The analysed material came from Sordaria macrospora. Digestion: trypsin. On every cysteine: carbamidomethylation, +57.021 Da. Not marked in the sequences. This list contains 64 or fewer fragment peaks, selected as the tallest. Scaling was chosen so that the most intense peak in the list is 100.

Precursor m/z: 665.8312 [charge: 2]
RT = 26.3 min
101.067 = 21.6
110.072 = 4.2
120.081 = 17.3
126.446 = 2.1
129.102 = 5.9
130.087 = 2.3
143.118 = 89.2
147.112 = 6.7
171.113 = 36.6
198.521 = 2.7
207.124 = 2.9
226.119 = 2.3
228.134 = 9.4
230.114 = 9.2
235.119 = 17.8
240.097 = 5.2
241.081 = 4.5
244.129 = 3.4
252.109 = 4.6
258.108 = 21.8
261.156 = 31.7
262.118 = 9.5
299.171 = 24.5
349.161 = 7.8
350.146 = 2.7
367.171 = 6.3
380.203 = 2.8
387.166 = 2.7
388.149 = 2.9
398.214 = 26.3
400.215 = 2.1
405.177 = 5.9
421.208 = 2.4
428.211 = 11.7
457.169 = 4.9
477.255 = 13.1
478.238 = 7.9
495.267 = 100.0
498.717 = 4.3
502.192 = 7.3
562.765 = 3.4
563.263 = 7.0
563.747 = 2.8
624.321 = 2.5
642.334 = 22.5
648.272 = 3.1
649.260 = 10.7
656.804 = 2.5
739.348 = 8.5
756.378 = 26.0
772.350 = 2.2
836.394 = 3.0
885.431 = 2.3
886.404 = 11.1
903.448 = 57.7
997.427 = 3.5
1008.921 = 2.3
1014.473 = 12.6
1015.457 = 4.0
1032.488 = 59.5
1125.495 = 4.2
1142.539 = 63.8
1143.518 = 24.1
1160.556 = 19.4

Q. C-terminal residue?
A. Residue: lysine (K).

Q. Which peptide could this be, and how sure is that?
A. AVQEFNFPHNK
Conf.: 0.99

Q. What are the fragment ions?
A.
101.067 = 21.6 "?"
110.072 = 4.2 "H immonium"
120.081 = 17.3 "F immonium"
126.446 = 2.1 "?"
129.102 = 5.9 "y1-H2O"
130.087 = 2.3 "y1-NH3"
143.118 = 89.2 "a2"
147.112 = 6.7 "y1"
171.113 = 36.6 "b2"
198.521 = 2.7 "?"
207.124 = 2.9 "int. PH-CO"
226.119 = 2.3 "?"
228.134 = 9.4 "int. VQ"
230.114 = 9.2 "int. QE-CO"
235.119 = 17.8 "int. PH"
240.097 = 5.2 "int. QE-H2O"
241.081 = 4.5 "?"
244.129 = 3.4 "y2-NH3"
252.109 = 4.6 "int. HN"
258.108 = 21.8 "int. QE"
261.156 = 31.7 "y2"
262.118 = 9.5 "int. FN"
299.171 = 24.5 "b3"
349.161 = 7.8 "int. PHN"
350.146 = 2.7 "?"
367.171 = 6.3 "?"
380.203 = 2.8 "y3-H2O"
387.166 = 2.7 "int. QEF-H2O"
388.149 = 2.9 "?"
398.214 = 26.3 "y3"
400.215 = 2.1 "?"
405.177 = 5.9 "int. QEF"
421.208 = 2.4 "?"
428.211 = 11.7 "b4"
457.169 = 4.9 "?"
477.255 = 13.1 "y4-H2O"
478.238 = 7.9 "y4-NH3"
495.267 = 100.0 "y4"
498.717 = 4.3 "?"
502.192 = 7.3 "?"
562.765 = 3.4 "?"
563.263 = 7.0 "?"
563.747 = 2.8 "?"
624.321 = 2.5 "?"
642.334 = 22.5 "y5"
648.272 = 3.1 "?"
649.260 = 10.7 "?"
656.804 = 2.5 "?"
739.348 = 8.5 "y6-NH3"
756.378 = 26.0 "y6"
772.350 = 2.2 "?"
836.394 = 3.0 "b7"
885.431 = 2.3 "?"
886.404 = 11.1 "?"
903.448 = 57.7 "y7"
997.427 = 3.5 "?"
1008.921 = 2.3 "?"
1014.473 = 12.6 "y8-H2O"
1015.457 = 4.0 "y8-NH3"
1032.488 = 59.5 "y8"
1125.495 = 4.2 "?"
1142.539 = 63.8 "y9-H2O"
1143.518 = 24.1 "y9-NH3"
1160.556 = 19.4 "y9"

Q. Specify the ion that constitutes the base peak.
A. m/z 495.267 represents y4, namely the last 4 residues (PHNK), charge 1+.

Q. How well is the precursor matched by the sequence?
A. A theoretical m/z of 665.8306 puts the error at +0.9 ppm.

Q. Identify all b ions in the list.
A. b2, b3, b4 and b7.

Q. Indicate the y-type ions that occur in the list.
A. y1, y2, y3, y4, y5, y6, y7, y8 and y9.